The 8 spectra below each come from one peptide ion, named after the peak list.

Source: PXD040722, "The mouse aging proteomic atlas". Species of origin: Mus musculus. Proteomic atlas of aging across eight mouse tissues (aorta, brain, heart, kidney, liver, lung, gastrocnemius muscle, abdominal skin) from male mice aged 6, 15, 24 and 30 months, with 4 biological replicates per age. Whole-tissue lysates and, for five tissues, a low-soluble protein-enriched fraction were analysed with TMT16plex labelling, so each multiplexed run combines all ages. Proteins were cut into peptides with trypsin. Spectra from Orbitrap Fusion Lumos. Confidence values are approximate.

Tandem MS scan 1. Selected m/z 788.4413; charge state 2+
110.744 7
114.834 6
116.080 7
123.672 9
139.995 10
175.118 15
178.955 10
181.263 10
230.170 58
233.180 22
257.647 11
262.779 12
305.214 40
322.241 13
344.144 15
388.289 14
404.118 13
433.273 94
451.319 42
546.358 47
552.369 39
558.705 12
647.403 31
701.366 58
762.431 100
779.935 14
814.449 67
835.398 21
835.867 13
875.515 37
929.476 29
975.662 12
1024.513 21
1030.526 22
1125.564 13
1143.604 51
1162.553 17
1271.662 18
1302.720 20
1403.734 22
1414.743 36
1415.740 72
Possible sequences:
1. [+304.2071]-QLTDLC[+45.9877]TK[+304.2071] | probable, 90%
Measured neutral mass: 1574.868 Da
Ions assigned: 451.319: y1 | 552.369: y2 | 701.366: y3 | 814.449: y4 | 929.476: y5 | 1030.526: y6 | 1143.604: y7 | 433.273: b1 | 546.358: b2 | 647.403: b3 | 762.431: b4 | 875.515: b5 | 1024.513: b6 | 1125.564: b7 | 779.935: precursor-NH3++ | 305.214: tag ion

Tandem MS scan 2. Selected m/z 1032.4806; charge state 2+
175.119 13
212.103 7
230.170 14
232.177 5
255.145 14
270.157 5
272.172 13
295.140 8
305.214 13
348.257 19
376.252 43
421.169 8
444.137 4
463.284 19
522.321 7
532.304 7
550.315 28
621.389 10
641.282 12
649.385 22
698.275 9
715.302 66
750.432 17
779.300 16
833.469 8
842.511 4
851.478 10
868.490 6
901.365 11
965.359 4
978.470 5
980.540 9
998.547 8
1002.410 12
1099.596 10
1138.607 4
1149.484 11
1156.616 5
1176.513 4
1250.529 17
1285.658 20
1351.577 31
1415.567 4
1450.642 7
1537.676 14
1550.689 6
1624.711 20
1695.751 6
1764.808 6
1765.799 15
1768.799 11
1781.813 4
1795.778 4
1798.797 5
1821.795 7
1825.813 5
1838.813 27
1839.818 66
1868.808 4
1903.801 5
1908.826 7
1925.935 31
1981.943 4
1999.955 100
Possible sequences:
1. [+304.2071]-ASSVTTFTGEPNM[+15.9949]C[+45.9877]PR | probable, 90%
Measured neutral mass: 2062.947 Da
Ions assigned: 175.119: y1 | 272.172: y2 | 421.169: y3 | 779.300: y6 | 965.359: y8 | 1415.567: y12 | 376.252: b1 | 463.284: b2 | 550.315: b3 | 649.385: b4 | 750.432: b5 | 851.478: b6 | 998.547: b7 | 1099.596: b8 | 1156.616: b9 | 1285.658: b10 | 255.145: y2-NH3 | 715.302: y6-CH4SO | 901.365: y8-CH4SO | 1002.410: y9-CH4SO | 1149.484: y10-CH4SO | 1250.529: y11-CH4SO | 1351.577: y12-CH4SO | 1450.642: y13-CH4SO | 1537.676: y14-CH4SO | 1624.711: y15-CH4SO | 532.304: b3-H2O | 833.469: b6-H2O | 980.540: b7-H2O | 1138.607: b9-H2O | 348.257: a1 | 522.321: a3 | 621.389: a4 | 305.214: tag ion

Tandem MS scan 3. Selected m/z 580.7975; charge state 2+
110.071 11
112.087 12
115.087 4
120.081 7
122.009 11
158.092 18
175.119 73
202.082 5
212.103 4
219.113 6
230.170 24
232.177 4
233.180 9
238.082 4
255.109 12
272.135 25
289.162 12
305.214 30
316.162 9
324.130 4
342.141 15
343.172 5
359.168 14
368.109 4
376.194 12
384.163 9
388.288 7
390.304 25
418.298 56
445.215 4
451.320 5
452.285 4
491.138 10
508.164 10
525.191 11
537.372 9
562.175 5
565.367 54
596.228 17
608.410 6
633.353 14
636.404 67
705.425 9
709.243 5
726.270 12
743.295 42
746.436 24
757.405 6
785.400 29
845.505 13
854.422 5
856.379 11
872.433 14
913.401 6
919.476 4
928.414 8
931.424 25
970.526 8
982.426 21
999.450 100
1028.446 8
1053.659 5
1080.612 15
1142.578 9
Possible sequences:
1. [+304.2071]-LFAC[+45.9877]SNR | probable, 90%
Measured neutral mass: 1159.580 Da
Ions assigned: 175.119: y1 | 289.162: y2 | 376.194: y3 | 525.191: y4 | 596.228: y5 | 743.295: y6 | 418.298: b1 | 565.367: b2 | 636.404: b3 | 785.400: b4 | 872.433: b5 | 158.092: y1-NH3 | 272.135: y2-NH3 | 359.168: y3-NH3 | 508.164: y4-NH3 | 726.270: y6-NH3 | 854.422: b5-H2O | 390.304: a1 | 537.372: a2 | 608.410: a3 | 757.405: a4 | 202.082: SN internal | 219.113: FA internal | 368.109: FAC[+45.9877] internal | 112.087: immonium R-NH3 | 120.081: immonium F | 305.214: tag ion

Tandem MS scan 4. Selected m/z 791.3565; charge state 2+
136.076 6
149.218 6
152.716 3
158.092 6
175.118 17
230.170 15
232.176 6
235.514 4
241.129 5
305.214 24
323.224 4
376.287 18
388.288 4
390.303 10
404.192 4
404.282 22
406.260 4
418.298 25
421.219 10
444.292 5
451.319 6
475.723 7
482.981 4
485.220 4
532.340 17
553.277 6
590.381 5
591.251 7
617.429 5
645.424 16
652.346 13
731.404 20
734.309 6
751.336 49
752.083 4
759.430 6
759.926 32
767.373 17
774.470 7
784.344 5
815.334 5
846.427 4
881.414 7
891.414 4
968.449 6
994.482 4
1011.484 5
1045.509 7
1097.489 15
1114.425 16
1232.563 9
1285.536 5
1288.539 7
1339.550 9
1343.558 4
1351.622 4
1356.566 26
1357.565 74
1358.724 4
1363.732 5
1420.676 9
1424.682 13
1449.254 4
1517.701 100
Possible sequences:
1. [+304.2071]-VC[+45.9877]VDNSEYM[+15.9949]R | probable, 90%
Measured neutral mass: 1580.698 Da
Ions assigned: 175.118: y1 | 485.220: y3 | 815.334: y6 | 404.282: b1 | 553.277: b2 | 652.346: b3 | 767.373: b4 | 881.414: b5 | 968.449: b6 | 1097.489: b7 | 158.092: y1-NH3 | 421.219: y3-CH4SO | 751.336: y6-CH4SO | 1114.425: y9-CH4SO | 376.287: a1 | 136.076: immonium Y | 305.214: tag ion

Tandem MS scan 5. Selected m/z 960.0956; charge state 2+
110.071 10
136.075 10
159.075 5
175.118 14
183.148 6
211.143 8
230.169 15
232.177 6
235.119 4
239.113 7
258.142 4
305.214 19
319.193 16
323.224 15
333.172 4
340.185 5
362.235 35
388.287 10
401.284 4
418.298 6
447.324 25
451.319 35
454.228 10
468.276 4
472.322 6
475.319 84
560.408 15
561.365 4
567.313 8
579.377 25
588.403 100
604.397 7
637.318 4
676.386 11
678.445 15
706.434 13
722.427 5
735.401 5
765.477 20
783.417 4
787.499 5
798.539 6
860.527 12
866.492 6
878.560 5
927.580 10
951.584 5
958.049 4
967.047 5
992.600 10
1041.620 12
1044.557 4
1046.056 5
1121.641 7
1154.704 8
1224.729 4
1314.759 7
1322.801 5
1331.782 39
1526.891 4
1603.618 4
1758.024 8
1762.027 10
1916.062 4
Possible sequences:
1. (tmtpro)-GIIPLENLSVQK(tmtpro) | confident, 99%
Monoisotopic mass: 1918.1748 Da; Intensity explained: 67%; Measured neutral mass: 1918.177 Da
Ions assigned: 451.319: y1 | 579.377: y2 | 678.445: y3 | 765.477: y4 | 878.560: y5 | 992.600: y6 | 1121.641: y7 | 1331.782: y9 | 362.235: b1 | 475.319: b2 | 588.403: b3 | 798.539: b5 | 927.580: b6 | 1041.620: b7 | 1154.704: b8 | 561.365: y2-H2O | 1314.759: y9-NH3 | 1322.801: b10-H2O | 447.324: a2 | 560.408: a3 | 951.584: precursor-NH3++ | 183.148: IP-CO internal | 211.143: IP internal | 340.185: PLE internal | 454.228: PLEN internal | 567.313: PLENL internal | 305.214: tag ion

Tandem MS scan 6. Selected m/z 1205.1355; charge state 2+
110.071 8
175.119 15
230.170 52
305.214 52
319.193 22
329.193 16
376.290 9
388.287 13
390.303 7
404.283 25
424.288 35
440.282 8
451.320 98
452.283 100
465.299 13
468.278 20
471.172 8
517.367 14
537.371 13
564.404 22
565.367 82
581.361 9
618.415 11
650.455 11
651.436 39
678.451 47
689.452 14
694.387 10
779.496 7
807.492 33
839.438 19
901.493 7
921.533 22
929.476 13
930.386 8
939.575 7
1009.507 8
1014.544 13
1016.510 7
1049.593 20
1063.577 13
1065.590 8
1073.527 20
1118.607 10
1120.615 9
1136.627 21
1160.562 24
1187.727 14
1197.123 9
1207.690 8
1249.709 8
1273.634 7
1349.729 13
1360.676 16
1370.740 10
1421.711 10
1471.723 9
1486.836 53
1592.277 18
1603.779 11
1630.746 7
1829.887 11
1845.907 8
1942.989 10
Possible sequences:
1. [+304.2071]-FLLENQSLSGSC[+45.9877]ESLK[+304.2071] | probable, 90%
Measured neutral mass: 2408.256 Da
Ions assigned: 451.320: y1 | 564.404: y2 | 651.436: y3 | 929.476: y5 | 1016.510: y6 | 1073.527: y7 | 1160.562: y8 | 1273.634: y9 | 1360.676: y10 | 452.283: b1 | 565.367: b2 | 678.451: b3 | 807.492: b4 | 921.533: b5 | 1049.593: b6 | 1136.627: b7 | 1249.709: b8 | 1118.607: b7-H2O | 424.288: a1 | 537.371: a2 | 650.455: a3 | 779.496: a4 | 305.214: tag ion

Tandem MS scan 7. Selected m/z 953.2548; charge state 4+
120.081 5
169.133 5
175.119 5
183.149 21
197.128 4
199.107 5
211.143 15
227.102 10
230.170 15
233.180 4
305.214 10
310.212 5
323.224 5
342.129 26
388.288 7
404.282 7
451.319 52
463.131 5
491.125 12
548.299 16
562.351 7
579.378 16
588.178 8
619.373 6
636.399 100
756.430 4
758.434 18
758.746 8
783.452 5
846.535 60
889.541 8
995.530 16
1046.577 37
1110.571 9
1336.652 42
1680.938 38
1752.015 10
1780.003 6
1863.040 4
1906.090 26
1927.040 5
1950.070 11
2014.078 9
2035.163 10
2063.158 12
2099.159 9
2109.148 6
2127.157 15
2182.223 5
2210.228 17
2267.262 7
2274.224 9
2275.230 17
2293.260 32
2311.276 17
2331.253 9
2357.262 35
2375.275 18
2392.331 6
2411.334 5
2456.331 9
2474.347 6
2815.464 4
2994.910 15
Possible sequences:
1. [+304.2071]-VLREEDSK[+304.2071]DVM[+15.9949]SLFTVPEDC[+45.9877]PIGQK[+304.2071] | probable, 90%
Measured neutral mass: 3808.990 Da
Ions assigned: 451.319: y1 | 579.378: y2 | 636.399: y3 | 846.535: y5 | 995.530: y6 | 1336.652: y9 | 404.282: b1 | 1046.577: b6 | 783.452: b8++ | 1680.938: b9 | 1780.003: b10 | 1927.040: b11 | 2014.078: b12 | 2127.157: b13 | 2274.224: b14 | 758.746: b14+++ | 2375.275: b15 | 2474.347: b16 | 2815.464: b19 | 562.351: y2-NH3 | 619.373: y3-NH3 | 1863.040: b11-CH4SO | 1950.070: b12-CH4SO | 2063.158: b13-CH4SO | 2109.148: b13-H2O | 2210.228: b14-CH4SO | 2311.276: b15-CH4SO | 2357.262: b15-H2O | 2456.331: b16-H2O | 1752.015: a10 | 2099.159: a13 | 169.133: VP-CO internal | 183.149: PI-CO internal | 197.128: VP internal | 199.107: PE-CO internal | 211.143: PI internal | 227.102: PE internal | 342.129: PED internal | 491.125: PEDC[+45.9877] internal | 588.178: PEDC[+45.9877]P internal | 120.081: immonium F | 305.214: tag ion | 2275.230: b14 13C

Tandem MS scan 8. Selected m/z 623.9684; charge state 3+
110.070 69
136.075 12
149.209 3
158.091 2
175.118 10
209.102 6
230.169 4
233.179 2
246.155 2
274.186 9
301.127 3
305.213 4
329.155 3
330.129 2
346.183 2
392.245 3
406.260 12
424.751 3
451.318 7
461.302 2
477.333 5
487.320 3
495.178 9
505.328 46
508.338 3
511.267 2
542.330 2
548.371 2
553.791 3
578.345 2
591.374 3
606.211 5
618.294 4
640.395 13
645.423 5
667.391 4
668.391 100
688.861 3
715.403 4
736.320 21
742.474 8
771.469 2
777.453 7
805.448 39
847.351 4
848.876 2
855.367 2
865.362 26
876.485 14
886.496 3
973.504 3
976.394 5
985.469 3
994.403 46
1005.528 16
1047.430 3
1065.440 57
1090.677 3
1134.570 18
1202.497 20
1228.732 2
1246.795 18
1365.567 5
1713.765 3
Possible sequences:
1. [+304.2071]-TVYHAEEIQC[+45.9877]NGR | probable, 90%
Measured neutral mass: 1868.883 Da
Ions assigned: 175.118: y1 | 346.183: y3 | 495.178: y4 | 736.320: y6 | 865.362: y7 | 994.403: y8 | 1065.440: y9 | 1202.497: y10 | 1365.567: y11 | 406.260: b1 | 505.328: b2 | 668.391: b3 | 805.448: b4 | 876.485: b5 | 1005.528: b6 | 1134.570: b7 | 158.091: y1-NH3 | 329.155: y3-NH3 | 606.211: y5-NH3 | 847.351: y7-H2O | 976.394: y8-H2O | 1047.430: y9-H2O | 487.320: b2-H2O | 477.333: a2 | 640.395: a3 | 777.453: a4 | 618.294: precursor-NH3+++ | 209.102: HA internal | 301.127: YH internal | 330.129: AEE internal | 110.070: immonium H | 136.075: immonium Y | 305.213: tag ion